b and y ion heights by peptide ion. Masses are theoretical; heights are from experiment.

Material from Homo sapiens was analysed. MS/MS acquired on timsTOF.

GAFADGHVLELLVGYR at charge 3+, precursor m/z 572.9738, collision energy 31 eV
276.1343 55 b3
378.1772 37 b8(2+)
395.2037 64 y3
481.7871 7 y8(2+)
494.2722 42 y4
607.3562 60 y5
656.2787 46 b7
685.8750 60 y12(2+)
720.4403 43 y6
721.3936 100 y13(2+)
755.3471 44 b8
794.9277 69 y14(2+)
849.4829 31 y7
868.4312 48 b9
962.5670 66 y8
997.4738 21 b10
1061.6354 73 y9
1110.5579 39 b11

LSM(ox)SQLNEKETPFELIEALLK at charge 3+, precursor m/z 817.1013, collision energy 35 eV
444.3181 13 y4
563.2494 16 b5
573.3607 52 y5
586.8499 100 y10(2+)
637.3737 39 y11(2+)
676.3334 39 b6
686.4447 20 y6
761.3663 46 b13(2+)
790.3763 50 b7
825.8876 27 b14(2+)
830.4638 45 y14(2+)
882.4296 58 b15(2+)
887.4853 86 y15(2+)
919.4189 39 b8
928.5714 51 y8
944.0273 46 y16(2+)
1075.6398 39 y9
1172.6925 27 y10
1176.5565 22 b10
1277.6042 15 b11

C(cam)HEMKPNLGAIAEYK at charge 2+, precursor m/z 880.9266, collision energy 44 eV
298.0968 62 b2
427.1394 19 b3
510.2558 60 y4
558.1799 100 b4
686.2749 18 b5
1075.5782 38 y10
1251.5973 15 b11

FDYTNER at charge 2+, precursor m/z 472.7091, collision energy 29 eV
263.1026 73 b2
304.1616 74 y2
418.2045 78 y3
426.1660 52 b3
519.2521 88 y4
682.3155 67 y5
797.3424 100 y6

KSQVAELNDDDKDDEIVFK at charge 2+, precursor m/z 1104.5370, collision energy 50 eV
443.2613 100 b4
514.2984 12 b5
635.3763 24 y5
643.3409 49 b6
750.4033 48 y6
756.4250 28 b7
985.4949 11 b9
1100.5219 11 b10
1108.5521 24 y9
1573.6976 24 b14

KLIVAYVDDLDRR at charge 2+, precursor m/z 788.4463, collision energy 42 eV
331.2201 78 y2
355.2704 67 b3
454.3388 39 b4
525.3759 100 b5
559.3311 41 y4
674.3580 72 y5
688.4392 38 b6
787.5076 38 b7
789.3849 58 y6
888.4534 20 y7
902.5346 29 b8
1017.5615 35 b9
1051.5167 28 y8
1122.5538 26 y9
1221.6222 29 y10
1245.6725 14 b11
1401.7737 33 b12

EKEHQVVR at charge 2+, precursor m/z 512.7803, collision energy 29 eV
274.1874 50 y2
373.2558 20 y3
387.1874 45 b3
501.3144 34 y4
524.2463 50 b4
638.3733 44 y5
751.3734 57 b6
767.4159 100 y6
895.5108 15 y7

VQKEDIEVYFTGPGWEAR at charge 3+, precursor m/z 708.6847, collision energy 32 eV
356.2292 77 b3
358.1797 66 y6(2+)
485.2718 82 b4
510.7485 66 y9(2+)
552.7822 94 b9(2+)
561.2780 25 y4
592.2802 76 y10(2+)
600.2988 100 b5
618.2994 98 y5
676.8403 53 b11(2+)
705.3510 76 b12(2+)
706.3357 74 y12(2+)
713.3828 47 b6
715.3522 58 y6
772.3737 59 y7
842.4254 70 b7
873.4213 79 y8
875.4278 41 b15(2+)
941.4938 78 b8
1104.5571 33 b9
1183.5531 25 y10
1352.6732 14 b11